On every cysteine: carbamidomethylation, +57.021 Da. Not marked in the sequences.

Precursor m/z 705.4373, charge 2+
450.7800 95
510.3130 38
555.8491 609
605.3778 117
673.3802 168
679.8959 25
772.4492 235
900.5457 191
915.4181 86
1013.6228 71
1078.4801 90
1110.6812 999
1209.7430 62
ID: VTVPLKVYHVVR (confident)
Mods: none
Backbone bonds with an ion: 6 of 11
Species: Arabidopsis thaliana
Matched peaks:
| m/z | ion |
|---|---|
| 450.78 | b8^2 |
| 510.31 | y4 |
| 555.85 | y9^2 |
| 605.38 | y10^2 |
| 673.38 | y5 |
| 772.45 | y6 |
| 900.55 | b8 |
| 1013.62 | y8 |
| 1110.68 | y9 |
| 1209.74 | y10 |

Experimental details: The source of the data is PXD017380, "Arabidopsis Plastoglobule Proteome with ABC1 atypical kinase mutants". Sample species: Arabidopsis thaliana. Sample details: strain: Col-0; time: 2.5 weeks growth; medium: soil, 16 hour photoperiod. enzyme=trypsin. The peptides were measured on Q Exactive.